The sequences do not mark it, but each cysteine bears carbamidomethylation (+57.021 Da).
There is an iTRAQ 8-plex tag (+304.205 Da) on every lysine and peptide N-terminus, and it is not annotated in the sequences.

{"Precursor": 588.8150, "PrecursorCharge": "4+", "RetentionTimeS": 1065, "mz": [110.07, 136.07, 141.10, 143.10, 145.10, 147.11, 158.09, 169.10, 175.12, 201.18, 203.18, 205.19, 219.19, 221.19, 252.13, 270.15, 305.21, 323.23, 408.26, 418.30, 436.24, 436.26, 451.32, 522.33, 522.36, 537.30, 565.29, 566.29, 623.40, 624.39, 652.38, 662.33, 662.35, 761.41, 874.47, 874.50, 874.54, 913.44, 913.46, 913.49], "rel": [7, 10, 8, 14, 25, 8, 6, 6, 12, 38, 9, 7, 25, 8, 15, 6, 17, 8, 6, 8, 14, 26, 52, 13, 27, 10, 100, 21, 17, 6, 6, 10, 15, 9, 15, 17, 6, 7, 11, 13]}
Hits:
#1 MEPPPGPATSFGANATAK (confidence 90%)
Formula: C90[13C]14H166N26[15N]2O31S
Calculated mass: 2351.2405 Da
Error: -4.1 ppm
Bonds covered: 7 of 17
Observed mass: 2351.231 Da
Order not shown by the fragments: P4-G6, P7-A15
Matched peaks: 141.10 PA-CO internal; 169.10 PA internal; 252.13 PPG internal; 270.15 PAT internal; 305.21 tag ion; 408.26 a1; 436.26 b1; 451.32 y1; 522.36 y2; 537.30 a2; 565.29 b2; 623.40 y3; 662.35 b3; 913.46 b6

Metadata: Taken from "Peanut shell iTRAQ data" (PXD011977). Species sampled: Arachis hypogaea. Protein cleavage by trypsin. Instrument of acquisition: TripleTOF 5600.